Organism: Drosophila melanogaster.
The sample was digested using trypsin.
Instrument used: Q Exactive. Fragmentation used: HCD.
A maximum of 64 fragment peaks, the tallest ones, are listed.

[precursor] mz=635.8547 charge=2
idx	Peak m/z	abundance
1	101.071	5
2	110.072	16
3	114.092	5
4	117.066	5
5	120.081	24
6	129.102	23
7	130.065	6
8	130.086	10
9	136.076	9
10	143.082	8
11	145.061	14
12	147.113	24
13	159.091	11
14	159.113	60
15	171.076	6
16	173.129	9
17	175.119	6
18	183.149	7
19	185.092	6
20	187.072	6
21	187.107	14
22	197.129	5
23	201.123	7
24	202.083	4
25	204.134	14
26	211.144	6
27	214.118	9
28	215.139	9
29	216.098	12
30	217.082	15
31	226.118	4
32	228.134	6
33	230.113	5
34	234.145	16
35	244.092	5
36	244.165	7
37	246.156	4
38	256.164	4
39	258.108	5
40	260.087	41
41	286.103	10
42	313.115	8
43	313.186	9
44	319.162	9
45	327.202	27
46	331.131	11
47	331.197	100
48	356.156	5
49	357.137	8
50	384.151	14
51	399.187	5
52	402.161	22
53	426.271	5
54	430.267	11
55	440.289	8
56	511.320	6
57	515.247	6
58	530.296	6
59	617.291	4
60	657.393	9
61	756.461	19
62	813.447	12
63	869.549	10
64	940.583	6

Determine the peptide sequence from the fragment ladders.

The precursor is at m/z 635.8547, its charge is 2+, and its neutral mass is 1269.695 Da.

Take water plus a proton (19.018) as the start and read the y series from the C-terminus:
y1 147.113: +128.095 = K
y2 234.145: +87.032 = S
y3 331.197: +97.052 = P
y4 430.267: +99.070 = V
y6 657.393: +227.126 = a gap that may be A + R, or L/I + N, or Q + V (this step gives no order)
y7 756.461: +99.068 = V
y8 869.549: +113.088 = L/I
y9 940.583: +71.034 = A
Delta mass, final y ion to intact peptide (MH+): 330.12 = an unassigned stretch

b ladder, read from the N-terminal end, beginning with a proton (1.007):
b2 145.061: +144.054 = a gap that may be G + S (this step gives no order)
b3 260.087: +115.026 = D
b5 402.161: +142.074 = tentatively A + A
b6 515.247: +113.086 = L/I

The complement of y 940.583 lies 71.04 from b 260.087: A

So far the sequence reads [144.054 Da]DAALV[227.126 Da]VPSK, with masses in place of the unread parts. Any L could be I.

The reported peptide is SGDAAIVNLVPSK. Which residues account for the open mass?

144.054 Da is SG, whose residues add up to 144.053.
227.126 Da is NL, whose residues add up to 227.127.
Calculated mass 1269.693 Da; observed 1269.695 Da.

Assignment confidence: secure, 99%
Peaks accounted for:
331.197,y3
260.087,b3
327.202,int. IVN
147.113,y1
129.102,y1-H2O
402.161,b5
756.461,y7
234.145,y2
145.061,b2
384.151,b5-H2O
430.267,y4
130.086,y1-NH3
869.549,y8
313.186,y3-H2O
214.118,int. VN
657.393,y6
440.289,int. IVNL
313.115,b4-H2O
143.082,int. AA
515.247,b6
185.092,int. PS
228.134,int. NL
187.072,int. DA
940.583,y9
197.129,int. VP
244.092,int. GDA
426.271,y8-H2O^2
117.066,a2
258.108,int. DAA
256.164,int. AAI